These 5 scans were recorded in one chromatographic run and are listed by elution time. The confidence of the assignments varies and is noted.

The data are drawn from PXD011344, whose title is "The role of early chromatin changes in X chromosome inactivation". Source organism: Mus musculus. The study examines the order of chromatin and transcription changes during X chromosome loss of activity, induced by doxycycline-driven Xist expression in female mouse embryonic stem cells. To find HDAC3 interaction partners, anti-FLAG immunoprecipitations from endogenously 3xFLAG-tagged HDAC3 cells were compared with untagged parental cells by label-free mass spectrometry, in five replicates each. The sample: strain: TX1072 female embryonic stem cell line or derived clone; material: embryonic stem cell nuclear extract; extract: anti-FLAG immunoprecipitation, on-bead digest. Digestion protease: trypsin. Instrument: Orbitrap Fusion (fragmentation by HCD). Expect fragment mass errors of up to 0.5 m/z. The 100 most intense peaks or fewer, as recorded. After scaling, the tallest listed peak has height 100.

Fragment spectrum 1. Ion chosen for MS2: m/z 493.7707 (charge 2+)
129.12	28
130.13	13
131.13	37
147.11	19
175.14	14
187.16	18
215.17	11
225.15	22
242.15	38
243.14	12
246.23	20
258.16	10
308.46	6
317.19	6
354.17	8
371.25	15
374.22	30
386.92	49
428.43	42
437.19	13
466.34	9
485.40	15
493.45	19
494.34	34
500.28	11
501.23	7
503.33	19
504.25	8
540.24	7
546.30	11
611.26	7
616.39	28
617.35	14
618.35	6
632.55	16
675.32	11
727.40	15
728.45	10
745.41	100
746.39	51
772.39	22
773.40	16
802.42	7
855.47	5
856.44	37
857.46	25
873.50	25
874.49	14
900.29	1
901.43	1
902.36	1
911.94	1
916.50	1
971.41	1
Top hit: LQEEIGAAR [fairly confident, 90%]
Bonds covered: 8 of 8
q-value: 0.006
Species: Mus musculus
Order not shown by the fragments: none
Assigned peaks: 175.14 y1, 246.23 y2, 317.19 y3, 374.22 y4, 616.39 y6, 745.41 y7, 873.50 y8, 437.19 y8^2+, 242.15 b2, 371.25 b3, 500.28 b4, 727.40 y7-H2O, 855.47 y8-H2O, 856.44 y8-NH3, 428.43 y8-H2O^2+, 225.15 b2-NH3, 354.17 b3-NH3, 617.35 y6 iso1, 746.39 y7 iso1, 857.46 y8-NH3 iso1, 874.49 y8 iso1

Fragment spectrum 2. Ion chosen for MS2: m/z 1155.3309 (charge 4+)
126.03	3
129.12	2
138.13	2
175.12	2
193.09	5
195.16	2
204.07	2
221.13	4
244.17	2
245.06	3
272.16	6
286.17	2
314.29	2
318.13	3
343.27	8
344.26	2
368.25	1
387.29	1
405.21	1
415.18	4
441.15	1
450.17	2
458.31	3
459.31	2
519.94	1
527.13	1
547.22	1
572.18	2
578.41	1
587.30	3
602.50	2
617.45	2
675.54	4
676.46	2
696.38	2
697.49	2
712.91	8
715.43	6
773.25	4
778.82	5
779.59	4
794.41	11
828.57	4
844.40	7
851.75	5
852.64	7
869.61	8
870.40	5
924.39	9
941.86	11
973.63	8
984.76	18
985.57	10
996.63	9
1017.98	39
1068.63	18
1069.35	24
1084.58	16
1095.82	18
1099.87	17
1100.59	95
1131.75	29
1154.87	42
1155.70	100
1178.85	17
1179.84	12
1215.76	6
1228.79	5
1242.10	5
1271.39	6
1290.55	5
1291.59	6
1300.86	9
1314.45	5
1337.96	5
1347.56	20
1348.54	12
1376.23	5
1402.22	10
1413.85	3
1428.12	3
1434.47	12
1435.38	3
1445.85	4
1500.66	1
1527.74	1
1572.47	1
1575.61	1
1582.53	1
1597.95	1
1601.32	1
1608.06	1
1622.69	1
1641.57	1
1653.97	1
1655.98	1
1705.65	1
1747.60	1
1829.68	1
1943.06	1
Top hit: none found

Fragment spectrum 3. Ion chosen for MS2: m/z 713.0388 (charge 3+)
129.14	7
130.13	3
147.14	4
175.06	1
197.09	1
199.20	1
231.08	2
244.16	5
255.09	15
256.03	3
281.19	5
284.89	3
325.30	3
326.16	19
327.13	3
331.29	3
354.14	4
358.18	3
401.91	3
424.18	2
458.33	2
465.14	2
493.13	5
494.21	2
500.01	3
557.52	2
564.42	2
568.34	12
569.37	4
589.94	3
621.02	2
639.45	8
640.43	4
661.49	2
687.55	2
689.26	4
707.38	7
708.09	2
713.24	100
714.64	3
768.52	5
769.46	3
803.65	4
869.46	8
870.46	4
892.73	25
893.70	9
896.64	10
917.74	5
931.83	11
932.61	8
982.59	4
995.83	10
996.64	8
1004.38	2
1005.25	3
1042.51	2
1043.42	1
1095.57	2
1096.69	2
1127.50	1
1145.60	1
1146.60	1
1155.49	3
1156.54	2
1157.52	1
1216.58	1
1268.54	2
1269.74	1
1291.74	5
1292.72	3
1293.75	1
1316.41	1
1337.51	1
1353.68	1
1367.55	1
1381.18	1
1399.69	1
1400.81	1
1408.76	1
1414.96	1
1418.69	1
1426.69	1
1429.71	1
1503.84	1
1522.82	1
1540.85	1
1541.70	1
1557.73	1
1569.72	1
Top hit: no confident match

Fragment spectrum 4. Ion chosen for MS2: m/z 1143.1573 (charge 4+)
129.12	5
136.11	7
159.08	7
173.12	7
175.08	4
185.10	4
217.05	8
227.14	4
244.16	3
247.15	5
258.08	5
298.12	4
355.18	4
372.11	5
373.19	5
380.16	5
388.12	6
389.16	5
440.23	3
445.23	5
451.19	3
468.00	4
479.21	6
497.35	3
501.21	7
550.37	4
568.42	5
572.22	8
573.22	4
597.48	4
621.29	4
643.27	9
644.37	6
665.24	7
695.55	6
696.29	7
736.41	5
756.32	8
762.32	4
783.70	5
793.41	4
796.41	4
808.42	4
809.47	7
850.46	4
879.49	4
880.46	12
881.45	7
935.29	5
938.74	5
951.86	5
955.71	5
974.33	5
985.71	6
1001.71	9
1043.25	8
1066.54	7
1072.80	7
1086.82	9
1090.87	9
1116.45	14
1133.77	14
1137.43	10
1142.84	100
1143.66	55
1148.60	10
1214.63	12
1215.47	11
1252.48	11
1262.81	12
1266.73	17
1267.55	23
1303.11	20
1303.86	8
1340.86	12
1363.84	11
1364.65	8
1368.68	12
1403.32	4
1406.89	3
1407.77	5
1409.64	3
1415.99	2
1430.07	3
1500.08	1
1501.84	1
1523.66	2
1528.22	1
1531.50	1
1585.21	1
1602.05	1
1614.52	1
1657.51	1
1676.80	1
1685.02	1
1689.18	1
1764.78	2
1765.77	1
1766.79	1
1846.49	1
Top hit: unassigned

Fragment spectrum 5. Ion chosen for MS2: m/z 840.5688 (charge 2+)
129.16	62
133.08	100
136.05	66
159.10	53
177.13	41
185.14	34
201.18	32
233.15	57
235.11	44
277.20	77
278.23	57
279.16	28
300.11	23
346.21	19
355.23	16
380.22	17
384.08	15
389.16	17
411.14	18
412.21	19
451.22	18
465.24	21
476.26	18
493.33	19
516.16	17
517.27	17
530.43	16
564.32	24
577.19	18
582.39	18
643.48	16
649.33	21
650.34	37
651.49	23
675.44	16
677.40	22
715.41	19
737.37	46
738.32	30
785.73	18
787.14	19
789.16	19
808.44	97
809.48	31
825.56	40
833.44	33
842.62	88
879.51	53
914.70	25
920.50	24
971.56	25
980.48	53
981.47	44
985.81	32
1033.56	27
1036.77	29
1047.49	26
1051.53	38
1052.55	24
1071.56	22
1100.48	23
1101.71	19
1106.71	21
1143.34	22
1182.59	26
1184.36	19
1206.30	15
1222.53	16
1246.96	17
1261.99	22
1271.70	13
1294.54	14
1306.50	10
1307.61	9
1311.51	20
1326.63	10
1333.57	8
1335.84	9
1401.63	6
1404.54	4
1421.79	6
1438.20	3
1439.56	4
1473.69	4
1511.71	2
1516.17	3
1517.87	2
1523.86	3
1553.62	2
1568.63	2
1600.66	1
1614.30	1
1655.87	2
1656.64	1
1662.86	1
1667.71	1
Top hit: no confident match